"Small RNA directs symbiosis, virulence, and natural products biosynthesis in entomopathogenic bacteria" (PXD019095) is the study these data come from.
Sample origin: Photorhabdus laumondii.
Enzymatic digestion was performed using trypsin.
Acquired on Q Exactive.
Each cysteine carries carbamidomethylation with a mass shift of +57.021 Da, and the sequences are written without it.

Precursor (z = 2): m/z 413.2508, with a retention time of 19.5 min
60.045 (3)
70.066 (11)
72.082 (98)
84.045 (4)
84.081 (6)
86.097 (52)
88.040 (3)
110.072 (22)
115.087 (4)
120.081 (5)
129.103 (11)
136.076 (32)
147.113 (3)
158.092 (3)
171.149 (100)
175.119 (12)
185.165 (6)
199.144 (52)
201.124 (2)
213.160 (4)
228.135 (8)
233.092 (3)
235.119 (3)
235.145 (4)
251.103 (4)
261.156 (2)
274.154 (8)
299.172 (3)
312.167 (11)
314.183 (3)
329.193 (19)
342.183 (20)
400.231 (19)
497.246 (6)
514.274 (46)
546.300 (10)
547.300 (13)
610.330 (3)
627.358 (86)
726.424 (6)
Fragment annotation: 175.119 (y1) | 329.193 (y3) | 400.231 (y4) | 514.274 (y5) | 627.358 (y6) | 314.183 (y6^2) | 726.424 (y7) | 199.144 (b2) | 158.092 (y1-NH3) | 312.167 (y3-NH3) | 497.246 (y5-NH3) | 610.330 (y6-NH3) | 171.149 (a2) | 185.165 (int. VL-CO) | 213.160 (int. VL) | 228.135 (int. LN) | 299.172 (int. LNA) | 70.066 (imm P) | 72.082 (imm V) | 86.097 (imm L/I)
Shortlist: {"VVLNAPGR": "secure"}
Backbone bonds with an ion: 6 of 7 | Taxon: Photorhabdus laumondii | Observed mass: 824.487 Da